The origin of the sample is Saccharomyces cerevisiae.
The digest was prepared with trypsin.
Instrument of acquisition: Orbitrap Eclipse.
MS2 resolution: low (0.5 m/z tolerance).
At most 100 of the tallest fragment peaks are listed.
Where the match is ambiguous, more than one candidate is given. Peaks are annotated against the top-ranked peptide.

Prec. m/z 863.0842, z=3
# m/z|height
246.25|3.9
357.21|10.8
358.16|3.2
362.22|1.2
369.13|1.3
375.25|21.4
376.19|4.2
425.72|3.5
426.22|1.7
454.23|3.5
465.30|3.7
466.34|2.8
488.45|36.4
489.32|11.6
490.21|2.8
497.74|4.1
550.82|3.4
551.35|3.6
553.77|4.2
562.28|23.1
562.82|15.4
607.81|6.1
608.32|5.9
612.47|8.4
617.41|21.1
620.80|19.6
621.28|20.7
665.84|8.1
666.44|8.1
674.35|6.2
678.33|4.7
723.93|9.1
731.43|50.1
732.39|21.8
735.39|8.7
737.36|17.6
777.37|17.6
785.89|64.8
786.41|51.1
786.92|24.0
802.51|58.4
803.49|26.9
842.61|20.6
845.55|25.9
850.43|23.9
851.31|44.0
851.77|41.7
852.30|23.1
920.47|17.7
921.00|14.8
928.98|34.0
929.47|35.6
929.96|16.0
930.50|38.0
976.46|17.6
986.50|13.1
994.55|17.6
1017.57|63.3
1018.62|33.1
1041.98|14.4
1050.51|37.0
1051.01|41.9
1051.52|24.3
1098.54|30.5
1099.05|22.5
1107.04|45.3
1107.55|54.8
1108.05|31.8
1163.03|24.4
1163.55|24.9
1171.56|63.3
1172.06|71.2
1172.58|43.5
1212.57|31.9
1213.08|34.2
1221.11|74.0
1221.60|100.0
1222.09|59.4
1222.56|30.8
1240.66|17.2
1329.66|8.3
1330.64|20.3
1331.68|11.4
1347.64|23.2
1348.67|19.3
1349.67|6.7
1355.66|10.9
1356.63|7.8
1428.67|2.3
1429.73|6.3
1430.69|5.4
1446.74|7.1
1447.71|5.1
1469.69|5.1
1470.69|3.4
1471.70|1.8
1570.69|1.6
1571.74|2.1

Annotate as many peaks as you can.
m/z 246.25: y2
m/z 375.25: y3
m/z 488.45: y4
m/z 617.41: y5
m/z 731.43: y6
m/z 802.51: y7
m/z 930.50: y8
m/z 1017.57: y9
m/z 1347.64: y12
m/z 674.35: y12^2
m/z 1446.74: y13
m/z 723.93: y13^2
m/z 465.30: b4
m/z 666.44: b6
m/z 737.36: b7
m/z 850.43: b8
m/z 425.72: b8^2
m/z 454.23: b9^2
m/z 994.55: b10
m/z 497.74: b10^2
m/z 1240.66: b12
m/z 621.28: b12^2
m/z 1355.66: b13
m/z 678.33: b13^2
m/z 1469.69: b14
m/z 735.39: b14^2
m/z 1570.69: b15
m/z 785.89: b15^2
m/z 928.98: b18^2
m/z 1050.51: b20^2
m/z 1107.04: b21^2
m/z 1171.56: b22^2
m/z 1221.11: b23^2
m/z 357.21: y3-H2O
m/z 1329.66: y12-H2O
m/z 1330.64: y12-NH3
m/z 1428.67: y13-H2O
m/z 1429.73: y13-NH3
m/z 562.28: b5-NH3
m/z 976.46: b10-H2O
m/z 551.35: a5
m/z 1163.03: b22-NH3^2 or b22-H2O^2
m/z 358.16: y3-H2O+i
m/z 376.19: y3+i
m/z 489.32: y4+i
m/z 732.39: y6+i
m/z 803.49: y7+i
m/z 1018.62: y9+i
m/z 1331.68: y12-NH3+i
m/z 1348.67: y12+i
m/z 1356.63: b13+i
m/z 1430.69: y13-NH3+i
m/z 1447.71: y13+i
m/z 1470.69: b14+i

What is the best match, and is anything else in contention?
HNNVNSALGSFVDNTSQANELEVK [0.99]